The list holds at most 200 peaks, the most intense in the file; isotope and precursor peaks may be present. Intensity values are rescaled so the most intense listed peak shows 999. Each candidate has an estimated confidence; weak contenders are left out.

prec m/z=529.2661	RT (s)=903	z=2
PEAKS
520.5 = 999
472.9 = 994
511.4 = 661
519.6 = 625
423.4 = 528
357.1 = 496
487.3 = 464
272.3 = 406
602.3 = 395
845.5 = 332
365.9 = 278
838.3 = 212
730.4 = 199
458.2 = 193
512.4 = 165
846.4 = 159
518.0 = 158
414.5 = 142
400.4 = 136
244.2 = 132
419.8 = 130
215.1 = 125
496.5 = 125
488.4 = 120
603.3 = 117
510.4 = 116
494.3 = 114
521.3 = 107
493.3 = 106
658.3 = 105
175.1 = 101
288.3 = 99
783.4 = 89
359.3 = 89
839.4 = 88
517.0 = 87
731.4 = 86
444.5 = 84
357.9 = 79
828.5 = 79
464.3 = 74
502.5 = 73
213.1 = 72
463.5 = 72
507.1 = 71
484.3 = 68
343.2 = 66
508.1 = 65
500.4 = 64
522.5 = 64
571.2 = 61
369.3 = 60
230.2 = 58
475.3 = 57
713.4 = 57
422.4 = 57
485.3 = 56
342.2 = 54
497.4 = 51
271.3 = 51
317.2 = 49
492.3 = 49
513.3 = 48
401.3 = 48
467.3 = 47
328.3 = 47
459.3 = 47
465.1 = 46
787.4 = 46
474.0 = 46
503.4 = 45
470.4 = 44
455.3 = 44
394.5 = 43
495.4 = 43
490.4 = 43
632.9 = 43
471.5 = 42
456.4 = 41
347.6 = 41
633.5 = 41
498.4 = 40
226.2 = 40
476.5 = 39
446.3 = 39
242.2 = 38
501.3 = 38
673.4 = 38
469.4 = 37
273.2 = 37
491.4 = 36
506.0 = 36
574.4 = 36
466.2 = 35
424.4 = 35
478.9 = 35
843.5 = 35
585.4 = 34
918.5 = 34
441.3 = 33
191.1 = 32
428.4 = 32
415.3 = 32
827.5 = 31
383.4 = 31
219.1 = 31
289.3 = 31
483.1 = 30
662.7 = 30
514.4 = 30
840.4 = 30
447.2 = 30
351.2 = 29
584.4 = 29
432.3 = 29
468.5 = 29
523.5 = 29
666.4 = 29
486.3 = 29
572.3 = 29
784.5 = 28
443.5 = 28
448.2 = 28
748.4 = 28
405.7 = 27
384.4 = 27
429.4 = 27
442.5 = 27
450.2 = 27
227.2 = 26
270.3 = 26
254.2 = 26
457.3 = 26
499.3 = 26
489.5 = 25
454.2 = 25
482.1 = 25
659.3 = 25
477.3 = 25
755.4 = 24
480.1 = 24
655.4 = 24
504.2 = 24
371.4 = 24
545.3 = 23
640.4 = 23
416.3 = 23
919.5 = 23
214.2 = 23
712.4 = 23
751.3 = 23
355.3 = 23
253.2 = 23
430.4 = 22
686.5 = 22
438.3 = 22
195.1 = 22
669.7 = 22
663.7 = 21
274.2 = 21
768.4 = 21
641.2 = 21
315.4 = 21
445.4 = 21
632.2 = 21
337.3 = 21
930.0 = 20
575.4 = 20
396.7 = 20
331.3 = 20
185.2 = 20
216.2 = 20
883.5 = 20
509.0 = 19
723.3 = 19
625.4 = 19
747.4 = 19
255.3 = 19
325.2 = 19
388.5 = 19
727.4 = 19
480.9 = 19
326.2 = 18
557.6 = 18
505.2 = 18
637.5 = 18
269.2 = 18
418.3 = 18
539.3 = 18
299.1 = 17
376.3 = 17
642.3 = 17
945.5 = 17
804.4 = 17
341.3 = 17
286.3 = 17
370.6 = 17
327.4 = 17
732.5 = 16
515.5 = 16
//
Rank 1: (ac)-AVDQDSKPR
Conf.: 0.99
PTMs: acetylation on the N-terminus | Theoretical neutral mass: 1056.5200 Da | Intensity explained: 40% | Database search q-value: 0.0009 | Observed mass: 1056.518 Da | Order not shown by the fragments: none
Fragment matches: y1+ +R 175.1, y2+ +P 272.3, y3+ +K 400.4, y4+ +S 487.3, y4++ 244.2, y5+ +D 602.3, y6+ +Q 730.4, y6++ 365.9, y7+ +D 845.5, y7++ 423.4, y8++ +V 472.9, b2+ +(ac)-AV 213.1, b3+ +D 328.3, b5+ +QD 571.2, b6+ +S 658.3, y7-H2O+ 827.5, b2-H2O+ 195.1, b7-H2O+ 768.4, a2+ 185.2, p-H2O++ 520.5, y3+ isotope 401.3, y4+ isotope 488.4, b5+ isotope 572.3, y5+ isotope 603.3, b6+ isotope 659.3, y6+ isotope 731.4, y7+ isotope 846.4

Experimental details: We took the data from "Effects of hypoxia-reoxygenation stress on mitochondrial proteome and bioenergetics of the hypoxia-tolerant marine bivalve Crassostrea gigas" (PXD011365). Taxon: Magallana gigas. Digestion of the proteins employed trypsin. These are CID spectra. MS2 resolution: low (0.5 m/z tolerance).